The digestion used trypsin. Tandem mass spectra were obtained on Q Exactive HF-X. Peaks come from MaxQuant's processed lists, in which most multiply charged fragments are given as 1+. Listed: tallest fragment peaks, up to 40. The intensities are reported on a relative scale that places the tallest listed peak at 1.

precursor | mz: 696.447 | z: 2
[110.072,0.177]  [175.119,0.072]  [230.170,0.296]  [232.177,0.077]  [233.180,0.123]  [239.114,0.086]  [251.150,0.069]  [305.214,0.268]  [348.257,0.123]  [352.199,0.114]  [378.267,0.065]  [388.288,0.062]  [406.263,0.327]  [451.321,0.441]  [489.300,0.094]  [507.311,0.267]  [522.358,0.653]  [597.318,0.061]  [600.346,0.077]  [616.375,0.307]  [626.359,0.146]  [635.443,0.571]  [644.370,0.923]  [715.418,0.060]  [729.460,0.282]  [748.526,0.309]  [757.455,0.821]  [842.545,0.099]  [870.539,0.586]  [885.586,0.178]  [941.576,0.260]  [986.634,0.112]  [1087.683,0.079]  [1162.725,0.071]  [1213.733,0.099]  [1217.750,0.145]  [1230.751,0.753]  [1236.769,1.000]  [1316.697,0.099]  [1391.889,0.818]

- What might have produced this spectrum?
  [TMTpro]-TTHLIAK[TMTpro]
Probability correct: 0.99
Close rivals: none close

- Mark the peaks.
  y1 (451.321); y2 (522.358); y3 (635.443); y4 (748.526); y5 (885.586); y6 (986.634); b1 (406.263); b2 (507.311); b3 (644.370); b4 (757.455); b5 (870.539); b6 (941.576); b2-H2O (489.300); b3-H2O (626.359); a1 (378.267); a3 (616.375); a4 (729.460); a5 (842.545); parent (1391.889); internal TH (239.114); internal HL (251.150); internal THL (352.199); imm(H) (110.072); whole tag (305.214)

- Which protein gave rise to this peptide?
  26S proteasome non-ATPase regulatory subunit 12 (PSMD12, O00232), residues 442 to 448.

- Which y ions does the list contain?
  y1, y2, y3, y4, y5 and y6.

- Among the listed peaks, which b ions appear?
  b1, b2, b3, b4, b5 and b6.